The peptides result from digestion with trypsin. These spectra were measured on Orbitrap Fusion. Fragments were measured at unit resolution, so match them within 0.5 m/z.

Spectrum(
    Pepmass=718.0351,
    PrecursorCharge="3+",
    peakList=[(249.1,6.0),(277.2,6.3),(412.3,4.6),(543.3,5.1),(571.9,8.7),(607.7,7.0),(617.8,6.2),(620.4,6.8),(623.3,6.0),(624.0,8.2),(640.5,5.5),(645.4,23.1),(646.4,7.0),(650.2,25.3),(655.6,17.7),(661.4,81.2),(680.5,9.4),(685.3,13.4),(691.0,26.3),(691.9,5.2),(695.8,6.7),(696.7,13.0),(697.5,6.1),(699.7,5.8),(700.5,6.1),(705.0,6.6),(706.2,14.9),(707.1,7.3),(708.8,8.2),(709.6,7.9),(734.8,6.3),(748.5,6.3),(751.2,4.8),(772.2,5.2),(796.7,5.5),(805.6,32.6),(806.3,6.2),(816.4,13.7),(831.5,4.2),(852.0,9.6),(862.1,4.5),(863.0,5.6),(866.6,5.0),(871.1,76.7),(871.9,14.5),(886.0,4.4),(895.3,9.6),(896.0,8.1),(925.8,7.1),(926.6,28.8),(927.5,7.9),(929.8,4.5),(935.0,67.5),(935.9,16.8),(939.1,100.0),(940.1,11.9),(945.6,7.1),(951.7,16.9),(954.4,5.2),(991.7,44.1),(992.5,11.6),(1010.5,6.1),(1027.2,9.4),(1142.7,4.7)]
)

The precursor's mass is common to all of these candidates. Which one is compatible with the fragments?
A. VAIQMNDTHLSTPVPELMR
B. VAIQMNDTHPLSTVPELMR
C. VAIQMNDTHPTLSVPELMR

C
A count of matched b and y ions gives 16 for A, 16 for B and 18 for C.

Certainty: very high, 99%
Ions assigned:
b12 2+ or y17 3+	661.4
y15 2+	871.1
y16 2+	935.0
y17 2+	991.7
y14 2+	805.6
y12 2+	691.0
y5	645.4
y18 3+	685.3
y18 2+	1027.2
y10 2+	571.9
y16 3+	624.0
y5 isotope	646.4
b13 2+	705.0
y13 2+	748.5
b9	1010.5
b5	543.3
y10	1142.7
b4	412.3
y7	831.5